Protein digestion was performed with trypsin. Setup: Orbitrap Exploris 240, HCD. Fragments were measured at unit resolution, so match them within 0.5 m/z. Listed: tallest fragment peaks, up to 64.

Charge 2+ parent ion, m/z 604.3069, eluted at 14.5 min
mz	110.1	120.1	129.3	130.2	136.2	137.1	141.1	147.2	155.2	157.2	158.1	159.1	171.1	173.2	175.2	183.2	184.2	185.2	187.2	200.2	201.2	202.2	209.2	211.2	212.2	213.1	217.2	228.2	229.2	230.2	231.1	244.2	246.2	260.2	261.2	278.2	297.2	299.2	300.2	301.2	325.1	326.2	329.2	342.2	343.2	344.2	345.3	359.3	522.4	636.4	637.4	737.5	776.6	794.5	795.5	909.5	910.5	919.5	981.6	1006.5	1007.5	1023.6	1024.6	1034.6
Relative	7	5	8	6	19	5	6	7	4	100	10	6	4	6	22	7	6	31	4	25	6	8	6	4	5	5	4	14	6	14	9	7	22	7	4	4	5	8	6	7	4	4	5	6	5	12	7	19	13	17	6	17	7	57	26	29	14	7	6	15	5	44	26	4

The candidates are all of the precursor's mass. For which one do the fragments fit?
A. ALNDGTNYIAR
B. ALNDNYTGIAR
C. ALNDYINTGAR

A, ALNDGTNYIAR. The b and y ion matches total 11 for A, 8 for B and 7 for C.

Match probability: 99%
Peak identities: 175.2 [y1] | 246.2 [y2] | 359.3 [y3] | 522.4 [y4] | 636.4 [y5] | 737.5 [y6] | 794.5 [y7] | 909.5 [y8] | 1023.6 [y9] | 185.2 [b2] | 299.2 [b3] | 228.2 [y2-H2O] | 342.2 [y3-NH3] | 776.6 [y7-H2O] | 1006.5 [y9-NH3] | 157.2 [a2 or y1-H2O] | 136.2 [imm(Y)] | 637.4 [y5 M+1] | 795.5 [y7 M+1] | 910.5 [y8 M+1] | 1007.5 [y9-NH3 M+1] | 1024.6 [y9 M+1]